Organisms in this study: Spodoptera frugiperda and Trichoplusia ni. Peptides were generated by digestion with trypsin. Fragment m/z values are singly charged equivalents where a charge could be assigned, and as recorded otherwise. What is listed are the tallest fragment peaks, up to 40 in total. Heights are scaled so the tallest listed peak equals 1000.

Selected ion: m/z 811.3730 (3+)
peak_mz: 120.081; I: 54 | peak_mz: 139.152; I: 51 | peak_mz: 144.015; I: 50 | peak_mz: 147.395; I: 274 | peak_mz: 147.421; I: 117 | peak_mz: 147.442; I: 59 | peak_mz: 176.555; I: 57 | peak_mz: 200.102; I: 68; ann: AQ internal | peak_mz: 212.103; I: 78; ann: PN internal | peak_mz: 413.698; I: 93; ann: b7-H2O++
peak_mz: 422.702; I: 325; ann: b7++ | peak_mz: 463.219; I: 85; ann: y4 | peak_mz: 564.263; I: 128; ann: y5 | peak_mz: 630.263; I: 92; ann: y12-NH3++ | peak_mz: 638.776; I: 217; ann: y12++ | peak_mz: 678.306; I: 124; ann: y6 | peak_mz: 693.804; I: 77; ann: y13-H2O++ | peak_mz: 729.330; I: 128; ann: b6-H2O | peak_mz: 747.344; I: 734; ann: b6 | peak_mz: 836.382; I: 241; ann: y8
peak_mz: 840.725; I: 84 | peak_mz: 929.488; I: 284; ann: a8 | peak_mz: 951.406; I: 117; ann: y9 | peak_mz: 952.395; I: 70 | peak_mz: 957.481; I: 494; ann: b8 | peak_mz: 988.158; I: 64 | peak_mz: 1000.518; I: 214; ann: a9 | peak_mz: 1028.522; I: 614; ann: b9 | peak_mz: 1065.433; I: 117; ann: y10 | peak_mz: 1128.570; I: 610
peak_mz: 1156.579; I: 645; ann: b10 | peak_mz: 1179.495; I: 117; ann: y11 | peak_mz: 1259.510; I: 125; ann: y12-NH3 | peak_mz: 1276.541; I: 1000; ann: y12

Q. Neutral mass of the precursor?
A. Mass (neutral) 2431.097 Da, computed as (m/z − 1.00728) × 3.

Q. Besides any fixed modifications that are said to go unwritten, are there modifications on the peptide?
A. No.

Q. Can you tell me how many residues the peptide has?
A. A total of 22 residues.

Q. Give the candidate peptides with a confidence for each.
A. WRETSSPIAQPNNDSANTSNDK, firm, 99%

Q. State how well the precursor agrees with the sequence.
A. Theoretical m/z 811.3739; mass error -1.2 ppm.

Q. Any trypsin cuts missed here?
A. The enzyme failed to cut after R2, giving a count of 1.